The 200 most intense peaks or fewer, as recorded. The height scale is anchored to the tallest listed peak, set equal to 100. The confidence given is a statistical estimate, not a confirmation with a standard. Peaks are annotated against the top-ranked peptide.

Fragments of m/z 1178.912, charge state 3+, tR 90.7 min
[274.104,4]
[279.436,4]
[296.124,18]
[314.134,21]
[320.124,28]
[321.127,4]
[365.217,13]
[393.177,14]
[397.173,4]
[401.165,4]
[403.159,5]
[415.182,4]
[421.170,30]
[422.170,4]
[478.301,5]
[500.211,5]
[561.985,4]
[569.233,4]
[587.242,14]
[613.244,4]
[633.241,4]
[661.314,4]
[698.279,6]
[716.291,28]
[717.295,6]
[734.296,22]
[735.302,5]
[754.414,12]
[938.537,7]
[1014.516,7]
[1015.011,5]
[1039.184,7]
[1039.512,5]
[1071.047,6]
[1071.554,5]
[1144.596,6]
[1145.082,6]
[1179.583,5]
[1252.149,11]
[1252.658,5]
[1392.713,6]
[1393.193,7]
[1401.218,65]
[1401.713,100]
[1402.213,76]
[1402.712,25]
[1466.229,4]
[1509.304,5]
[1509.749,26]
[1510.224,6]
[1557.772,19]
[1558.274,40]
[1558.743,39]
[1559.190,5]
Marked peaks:
365.217	y3
478.301	y4
754.414	y6
938.537	y8
1509.749	y13
1014.516	y18^2+
1071.047	y19^2+
1144.596	y20^2+
1401.218	y25^2+
1557.772	y28^2+
320.124	b3
421.170	b4
734.296	b7
1392.713	y25-NH3^2+
403.159	b4-H2O
500.211	b5-H2O
587.242	b6-H2O
716.291	b7-H2O
393.177	a4
274.104	internal GDT
296.124	internal DTP-H2O
314.134	internal DTP
401.165	internal DTPS
415.182	internal TPSE
613.244	internal PSEPSD
661.314	internal PSDTLF
321.127	b3 13C
422.170	b4 13C
717.295	b7-H2O 13C
735.302	b7 13C
1015.011	y18^2+ 13C
1071.554	y19^2+ 13C
1401.713	y25^2+ 13C
1402.213	y25^2+ 13C2
1402.712	y25^2+ 13C3
1558.274	y28^2+ 13C
Peptide: FGDTPSEPSDTLFLGNLSFNADRDAIFELFAK (90%)
Mods: none
Chemical formula: C161H236N38O52
Bond coverage: 11 of 31
Measured neutral mass: 3533.714 Da
Residues the ladder does not order: F1-D3, P5-E7, P8-L12, G15-F19, N20-D24, A25-I26, F27-E28, F30-K32

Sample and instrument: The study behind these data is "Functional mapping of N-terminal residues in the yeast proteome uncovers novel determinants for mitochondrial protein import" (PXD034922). Taxon: Saccharomyces cerevisiae. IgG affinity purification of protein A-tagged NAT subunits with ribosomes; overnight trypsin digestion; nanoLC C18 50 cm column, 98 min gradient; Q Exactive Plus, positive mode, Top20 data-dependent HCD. Recorded for this sample: strain: BY4741; material: cells; genotype: ARD1-protein A tagged; treatment: bait Ard1p (NatA); extract: IgG affinity purification of translating ribosomes (sel-TRAP). Protease used: trypsin. Peptide fragmentation: HCD.